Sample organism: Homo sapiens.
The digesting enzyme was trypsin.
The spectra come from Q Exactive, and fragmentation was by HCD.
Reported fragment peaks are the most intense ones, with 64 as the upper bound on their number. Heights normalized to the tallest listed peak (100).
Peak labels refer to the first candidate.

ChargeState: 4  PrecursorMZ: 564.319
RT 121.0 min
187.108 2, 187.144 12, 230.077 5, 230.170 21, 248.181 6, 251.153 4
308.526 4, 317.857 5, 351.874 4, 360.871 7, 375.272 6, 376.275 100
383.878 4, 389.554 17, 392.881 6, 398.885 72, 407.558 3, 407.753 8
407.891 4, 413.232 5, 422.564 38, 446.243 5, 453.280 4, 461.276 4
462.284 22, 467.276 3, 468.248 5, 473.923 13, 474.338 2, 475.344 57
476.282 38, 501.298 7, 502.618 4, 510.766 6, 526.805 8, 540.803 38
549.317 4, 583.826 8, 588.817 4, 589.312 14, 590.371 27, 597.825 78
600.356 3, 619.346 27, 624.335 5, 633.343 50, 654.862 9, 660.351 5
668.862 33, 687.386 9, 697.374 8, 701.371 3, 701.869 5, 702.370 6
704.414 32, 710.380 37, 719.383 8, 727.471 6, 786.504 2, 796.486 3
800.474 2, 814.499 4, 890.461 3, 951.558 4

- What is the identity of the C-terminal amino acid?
  Lysine [K].

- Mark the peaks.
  {"y(1)+": 376.275, "y(2)+": 475.344, "y(3)+": 590.371, "y(4)+": 704.414, "b(2)+": 501.298, "b(2)++": 251.153, "b(4)+": 727.471, "b(5)+": 814.499, "b(5)++": 407.753, "b(6)+": 951.558, "b(6)++": 476.282, "b(6)+++": 317.857, "b(7)++": 540.803, "b(7)+++": 360.871, "b(8)++": 597.825, "b(8)+++": 398.885, "b(9)++": 633.343, "b(9)+++": 422.564, "b(10)++": 668.862, "b(10)+++": 446.243, "b(11)++": 719.383, "b(14)++": 890.461, "y(4)-NH3+": 687.386, "y(5)-NH3+": 800.474, "b(5)-H2O+": 796.486, "b(6)-H2O++": 467.276, "b(8)-H2O++": 588.817, "b(8)-NH3++": 589.312, "b(9)-H2O++": 624.335, "b(10)-NH3++": 660.351, "b(11)-H2O++": 710.380, "a(5)+": 786.504, "ND internal": 230.077, "intact tag": 230.170}

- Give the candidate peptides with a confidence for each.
  1) [TMT6plex]-RDLLSHENAATLNDVK[TMT6plex], very high, 99%

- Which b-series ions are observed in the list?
  b2, b4, b5, b6, b7, b8, b9, b10, b11 and b14.

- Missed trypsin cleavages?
  Yes; the enzyme missed 1, after R1.

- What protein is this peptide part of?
  Calcium uniporter protein, mitochondrial (MCU, Q8NE86), residues 165 to 180.

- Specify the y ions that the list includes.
  y1, y2, y3 and y4.